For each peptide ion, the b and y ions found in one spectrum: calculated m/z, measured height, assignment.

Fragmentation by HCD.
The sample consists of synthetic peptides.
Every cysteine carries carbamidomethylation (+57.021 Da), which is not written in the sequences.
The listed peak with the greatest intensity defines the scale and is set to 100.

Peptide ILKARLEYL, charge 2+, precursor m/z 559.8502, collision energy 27
> 132.102 [7] = y1+
> 227.175 [19] = b2+
> 295.165 [15] = y2+
> 412.771 [8] = b7++
> 426.307 [2] = b4+
> 446.766 [63] = y7++
> 494.303 [24] = b8++
> 503.308 [50] = y8++
> 582.409 [2] = b5+
> 693.393 [6] = y5+
> 695.493 [3] = b6+
> 764.430 [41] = y6+
> 824.535 [23] = b7+
> 892.525 [100] = y7+
> 987.599 [8] = b8+
> 1005.609 [25] = y8+

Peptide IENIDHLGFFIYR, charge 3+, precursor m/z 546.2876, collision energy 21
> 175.119 [1] = y1+
> 226.137 [1] = y3++
> 243.134 [30] = b2+
> 299.671 [2] = y4++
> 338.182 [2] = y2+
> 357.177 [3] = b3+
> 361.677 [3] = b6++
> 373.205 [1] = y5++
> 418.219 [3] = b7++
> 446.730 [1] = b8++
> 451.266 [4] = y3+
> 458.258 [1] = y7++
> 470.261 [1] = b4+
> 520.264 [2] = b9++
> 526.787 [3] = y8++
> 584.301 [8] = y9++
> 585.288 [2] = b5+
> 593.798 [1] = b10++
> 598.335 [5] = y4+
> 640.843 [7] = y10++
> 650.340 [1] = b11++
> 697.864 [100] = y11++
> 722.347 [3] = b6+
> 745.403 [2] = y5+
> 762.386 [47] = y12++
> 802.425 [7] = y6+
> 835.431 [1] = b7+
> 892.452 [1] = b8+
> 915.509 [2] = y7+
> 1039.521 [1] = b9+
> 1052.568 [1] = y8+
> 1167.595 [1] = y9+
> 1186.589 [1] = b10+

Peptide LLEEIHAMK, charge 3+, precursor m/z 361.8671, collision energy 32
> 147.113 [87] = y1+
> 227.175 [15] = b2+
> 243.628 [25] = y4++
> 278.153 [40] = y2+
> 300.170 [11] = y5++
> 349.190 [90] = y3+
> 364.692 [3] = y6++
> 429.213 [3] = y7++
> 469.244 [4] = b8++
> 485.261 [2] = b4+
> 485.755 [3] = y8++
> 486.249 [100] = y4+
> 599.333 [43] = y5+
> 728.376 [47] = y6+
> 857.419 [38] = y7+

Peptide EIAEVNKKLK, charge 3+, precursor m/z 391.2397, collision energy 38
> 147.113 [100] = y1+
> 260.197 [42] = y2+
> 315.719 [9] = y5++
> 365.253 [8] = y6++
> 388.292 [44] = y3+
> 465.293 [10] = y8++
> 516.387 [24] = y4+
> 630.430 [43] = y5+
> 729.498 [20] = y6+
> 858.541 [4] = y7+

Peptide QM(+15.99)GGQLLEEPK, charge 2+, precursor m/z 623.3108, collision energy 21
> 147.113 [3] = y1+
> 244.166 [75] = y2+
> 276.101 [23] = b2+
> 333.123 [1] = b3+
> 373.208 [42] = y3+
> 390.144 [10] = b4+
> 428.742 [1] = y7++
> 485.764 [3] = y9++
> 502.251 [57] = y4+
> 518.203 [2] = b5+
> 559.282 [6] = y10++
> 615.335 [100] = y5+
> 631.287 [3] = b6+
> 728.419 [42] = y6+
> 744.371 [2] = b7+
> 873.413 [4] = b8+
> 913.499 [8] = y8+
> 970.520 [50] = y9+
> 1002.456 [9] = b9+
> 1117.556 [1] = y10+

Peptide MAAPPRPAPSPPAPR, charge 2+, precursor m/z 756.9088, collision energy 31
> 175.119 [41] = y1+
> 203.085 [30] = b2+
> 272.172 [34] = y2+
> 274.122 [31] = b3+
> 537.314 [23] = y5+
> 620.352 [73] = y12++
> 624.329 [38] = b6+
> 655.870 [20] = y13++
> 691.389 [8] = y14++
> 721.399 [16] = y7+
> 792.419 [15] = b8+
> 792.436 [15] = y8+
> 889.471 [100] = b9+
> 889.489 [100] = y9+
> 976.503 [43] = b10+
> 1241.646 [59] = b13+
> 1338.699 [10] = b14+

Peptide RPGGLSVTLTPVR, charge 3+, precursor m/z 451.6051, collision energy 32
> 175.119 [32] = y1+
> 186.124 [12] = y3++
> 236.648 [5] = y4++
> 254.161 [2] = b2+
> 274.187 [5] = y2+
> 284.664 [6] = b6++
> 334.198 [5] = b7++
> 368.204 [9] = b4+
> 371.240 [85] = y3+
> 384.722 [15] = b8++
> 472.288 [100] = y4+
> 481.288 [22] = b5+
> 491.788 [2] = b10++
> 568.320 [83] = b6+
> 585.372 [59] = y5+
> 667.389 [47] = b7+
> 686.420 [69] = y6+
> 768.436 [32] = b8+
> 785.488 [3] = y7+
> 881.520 [8] = b9+

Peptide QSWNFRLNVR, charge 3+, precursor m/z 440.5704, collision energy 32
> 175.119 [19] = y1+
> 216.098 [1] = b2+
> 274.187 [4] = y2+
> 329.211 [10] = y5++
> 388.230 [8] = y3+
> 402.746 [45] = y6++
> 459.767 [100] = y7++
> 501.314 [17] = y4+
> 552.807 [66] = y8++
> 573.296 [2] = b9++
> 596.323 [39] = y9++